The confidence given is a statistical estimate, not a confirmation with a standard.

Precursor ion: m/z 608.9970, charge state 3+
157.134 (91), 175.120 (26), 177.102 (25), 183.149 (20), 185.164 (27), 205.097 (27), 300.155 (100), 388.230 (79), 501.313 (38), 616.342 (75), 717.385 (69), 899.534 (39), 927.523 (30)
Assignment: ADLVLVDGDPLTDIAAAR - 90%
PTMs: none
Chemical formula: C79H133N21O28
Theoretical neutral mass: 1823.9629 Da
Mass error: +3.4 ppm
Share of listed intensity explained: 65%
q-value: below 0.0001
From protein: Amidohydrolase (DC432_14890, A0A2T7VZK8)
Residues: 359-376
Precursor neutral mass: 1823.969 Da
Residues whose order the peaks leave open: A1-L3, V4-D9, P10-L11
Annotation: 175.120 (y1), 388.230 (y4), 501.313 (y5), 616.342 (y6), 717.385 (y7), 927.523 (y9), 300.155 (b3)

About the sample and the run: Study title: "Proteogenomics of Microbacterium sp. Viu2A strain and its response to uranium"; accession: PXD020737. organism=Microbacterium sp. For digestion, trypsin was used. Note that the instrument was Q Exactive HF.